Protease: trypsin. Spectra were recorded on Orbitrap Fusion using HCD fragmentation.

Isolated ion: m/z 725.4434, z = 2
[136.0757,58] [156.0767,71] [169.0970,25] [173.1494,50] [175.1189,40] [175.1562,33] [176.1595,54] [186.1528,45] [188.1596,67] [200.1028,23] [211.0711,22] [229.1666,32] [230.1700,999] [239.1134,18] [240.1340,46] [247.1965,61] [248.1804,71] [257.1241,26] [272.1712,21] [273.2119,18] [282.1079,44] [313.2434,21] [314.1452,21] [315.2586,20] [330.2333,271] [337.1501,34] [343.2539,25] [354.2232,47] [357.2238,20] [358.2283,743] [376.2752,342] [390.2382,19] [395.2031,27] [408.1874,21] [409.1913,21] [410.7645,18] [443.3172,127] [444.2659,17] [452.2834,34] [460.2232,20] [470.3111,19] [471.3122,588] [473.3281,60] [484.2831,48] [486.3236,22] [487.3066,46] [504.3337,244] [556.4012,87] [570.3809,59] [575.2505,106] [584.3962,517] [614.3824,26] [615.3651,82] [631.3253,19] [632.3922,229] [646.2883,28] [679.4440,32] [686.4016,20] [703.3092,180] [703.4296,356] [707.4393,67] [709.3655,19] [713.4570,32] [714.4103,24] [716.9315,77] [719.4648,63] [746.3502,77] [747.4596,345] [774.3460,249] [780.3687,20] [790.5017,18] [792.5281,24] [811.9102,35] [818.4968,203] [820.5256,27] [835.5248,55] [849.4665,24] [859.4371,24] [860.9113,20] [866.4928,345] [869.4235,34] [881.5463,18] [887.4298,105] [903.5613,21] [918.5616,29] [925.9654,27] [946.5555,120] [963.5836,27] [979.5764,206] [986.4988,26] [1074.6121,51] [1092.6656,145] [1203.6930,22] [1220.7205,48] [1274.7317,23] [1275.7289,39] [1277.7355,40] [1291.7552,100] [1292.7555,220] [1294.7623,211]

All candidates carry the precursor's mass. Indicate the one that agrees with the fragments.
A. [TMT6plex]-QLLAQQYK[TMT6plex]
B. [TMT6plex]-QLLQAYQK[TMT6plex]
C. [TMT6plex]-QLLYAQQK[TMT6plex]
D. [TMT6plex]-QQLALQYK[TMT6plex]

Pick C, [TMT6plex]-QLLYAQQK[TMT6plex].

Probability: 99%
Annotated peaks:
230.1700	tag ion
358.2283	b1
471.3122	b2
584.3962	b3
703.4296	y4
747.4596	b4
866.4928	y5
376.2752	y1
330.2333	a1
504.3337	y2
632.3922	y3
979.5764	y6
818.4968	b5
1092.6656	y7
443.3172	a2
946.5555	b6
556.4012	a3
615.3651	y3-NH3
716.9315	precursor-NH3²⁺
719.4648	a4
136.0757	imm(Y)
1074.6121	b7
487.3066	y2-NH3
918.5616	a6
257.1241	int(QQ)
614.3824	y3-H2O
849.4665	y5-NH3
200.1028	int(AQ)
486.3236	y2-H2O
686.4016	y4-NH3
390.2382	int(LLY)
790.5017	a5